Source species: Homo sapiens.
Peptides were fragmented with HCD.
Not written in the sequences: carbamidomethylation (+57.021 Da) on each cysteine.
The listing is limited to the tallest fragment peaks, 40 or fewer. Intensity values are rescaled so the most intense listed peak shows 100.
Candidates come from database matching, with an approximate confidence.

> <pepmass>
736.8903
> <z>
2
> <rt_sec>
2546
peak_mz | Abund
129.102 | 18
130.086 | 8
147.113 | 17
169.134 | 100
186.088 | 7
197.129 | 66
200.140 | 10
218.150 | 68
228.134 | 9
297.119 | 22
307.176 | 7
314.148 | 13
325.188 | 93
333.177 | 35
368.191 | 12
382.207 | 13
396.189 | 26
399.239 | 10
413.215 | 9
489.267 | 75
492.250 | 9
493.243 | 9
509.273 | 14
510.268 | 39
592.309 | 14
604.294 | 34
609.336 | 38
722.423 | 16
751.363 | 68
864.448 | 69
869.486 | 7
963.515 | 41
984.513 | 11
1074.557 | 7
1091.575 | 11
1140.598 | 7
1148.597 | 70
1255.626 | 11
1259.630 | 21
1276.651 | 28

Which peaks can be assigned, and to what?
- y1 +K, 147.113
- y2 +A, 218.150
- y3 +D, 333.177
- y5 +GV, 489.267
- y6 +D, 604.294
- y7 +F, 751.363
- y8 +L, 864.448
- y9 +V, 963.515
- y10 +Q, 1091.575
- y11 +G, 1148.597
- y12 +Q, 1276.651
- b2 +PV, 197.129
- b3 +Q, 325.188
- b4 +G, 382.207
- b5 +Q, 510.268
- b6 +V, 609.336
- b7 +L, 722.423
- b8 +F, 869.486
- b9 +D, 984.513
- b11 +GV, 1140.598
- b12 +D, 1255.626
- y1-H2O, 129.102
- y1-NH3, 130.086
- y2-H2O, 200.140
- y10-NH3, 1074.557
- y12-NH3, 1259.630
- b3-H2O, 307.176
- b5-NH3, 493.243
- b6-NH3, 592.309
- a2, 169.134
- internal QG, 186.088
- internal VQ, 228.134
- internal QGQ, 314.148
- internal VQGQ, 413.215

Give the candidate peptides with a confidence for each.
PVQGQVLFDGVDAK - very high, 99%

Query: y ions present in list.
y1, y2, y3, y5, y6, y7, y8, y9, y10, y11 and y12.